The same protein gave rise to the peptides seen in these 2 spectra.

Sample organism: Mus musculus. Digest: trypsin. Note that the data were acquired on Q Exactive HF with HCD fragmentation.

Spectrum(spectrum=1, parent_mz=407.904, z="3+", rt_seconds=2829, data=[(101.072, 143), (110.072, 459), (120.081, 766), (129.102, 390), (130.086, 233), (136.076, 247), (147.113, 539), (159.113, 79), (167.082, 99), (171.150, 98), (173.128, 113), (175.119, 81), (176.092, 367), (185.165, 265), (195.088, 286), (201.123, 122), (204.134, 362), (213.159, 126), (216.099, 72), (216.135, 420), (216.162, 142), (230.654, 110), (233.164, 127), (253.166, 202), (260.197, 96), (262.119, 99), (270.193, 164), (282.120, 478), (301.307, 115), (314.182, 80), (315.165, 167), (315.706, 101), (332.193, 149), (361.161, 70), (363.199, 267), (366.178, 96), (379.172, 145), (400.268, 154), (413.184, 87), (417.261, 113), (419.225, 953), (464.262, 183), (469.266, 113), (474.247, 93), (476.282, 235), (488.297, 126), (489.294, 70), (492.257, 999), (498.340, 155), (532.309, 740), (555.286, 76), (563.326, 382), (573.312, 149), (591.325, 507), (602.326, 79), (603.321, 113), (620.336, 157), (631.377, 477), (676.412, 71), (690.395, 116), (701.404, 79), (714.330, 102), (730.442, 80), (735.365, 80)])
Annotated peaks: 147.113 = y1 +K; 204.134 = y2 +G; 332.193 = y3 +Q; 419.225 = y4 +S; 532.309 = y5 +I; 631.377 = y6 +V; 730.442 = y7 +V; 195.088 = b2 +HG; 282.120 = b3 +S; 379.172 = b4 +P; 492.257 = b5 +L; 591.325 = b6 +V; 690.395 = b7 +V; 129.102 = y1-H2O; 130.086 = y1-NH3; 314.182 = y3-H2O; 315.165 = y3-NH3; 361.161 = b4-H2O; 474.247 = b5-H2O; 573.312 = b6-H2O; 464.262 = a5; 563.326 = a6; 173.128 = int IS-CO; 185.165 = int LV-CO; 201.123 = int IS; 213.159 = int LV; 216.099 = int SQ; 101.072 = immonium Q; 110.072 = immonium H
Interpretation: HGSPLVVISQGK 0.99

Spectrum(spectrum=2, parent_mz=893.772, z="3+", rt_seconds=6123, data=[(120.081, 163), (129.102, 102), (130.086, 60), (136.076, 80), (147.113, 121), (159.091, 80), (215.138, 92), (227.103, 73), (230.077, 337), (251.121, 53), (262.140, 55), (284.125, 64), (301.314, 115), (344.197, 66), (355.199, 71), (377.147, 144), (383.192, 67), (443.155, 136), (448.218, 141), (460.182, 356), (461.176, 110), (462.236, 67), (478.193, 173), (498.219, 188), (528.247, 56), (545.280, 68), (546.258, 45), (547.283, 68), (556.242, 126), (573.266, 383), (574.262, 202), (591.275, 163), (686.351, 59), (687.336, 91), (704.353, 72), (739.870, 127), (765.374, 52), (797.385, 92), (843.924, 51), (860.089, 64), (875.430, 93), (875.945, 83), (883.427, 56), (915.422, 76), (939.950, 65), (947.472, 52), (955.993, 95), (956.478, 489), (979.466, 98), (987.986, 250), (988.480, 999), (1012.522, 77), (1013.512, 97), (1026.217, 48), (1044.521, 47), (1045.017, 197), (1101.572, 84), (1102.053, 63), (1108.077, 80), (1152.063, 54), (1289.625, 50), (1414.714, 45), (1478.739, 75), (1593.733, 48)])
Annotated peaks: 147.113 = y1 +K; 262.140 = y2 +D; 448.218 = y3 +W; 547.283 = y4 +V; 1478.739 = y12; 739.870 = y12²⁺; 1593.733 = y13 +N[Deamidated]; 797.385 = y13²⁺; 875.430 = y15²⁺ +GV; 939.950 = y16²⁺ +E; 988.480 = y17²⁺ +P; 1045.017 = y18²⁺ +I; 1101.572 = y19²⁺ +L; 230.077 = b2 +DN; 377.147 = b3 +F; 478.193 = b4 +T; 591.275 = b5 +L; 704.353 = b6 +I; 129.102 = y1-H2O; 130.086 = y1-NH3; 956.478 = y17-CH4SO²⁺; 979.466 = y17-H2O²⁺; 460.182 = b4-H2O; 573.266 = b5-H2O; 686.351 = b6-H2O; 687.336 = b6-NH3; 215.138 = int TL; 227.103 = int PE; 284.125 = int PEG; 383.192 = int PEGV; 498.219 = int PEGVN[Deamidated]; 120.081 = immonium F; 159.091 = immonium W
Interpretation: DNFTLIPEGVN[Deamidated]GIEERM[Oxidation]TVVWDK 0.98

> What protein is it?
Dihydropyrimidinase-related protein 1 (Crmp1, P97427).

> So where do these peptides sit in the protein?
DNFTLIPEGVNGIEERMTVVWDK (346-368), HGSPLVVISQGK (440-451).

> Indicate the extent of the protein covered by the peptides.
Coverage 6% (35/572 residues).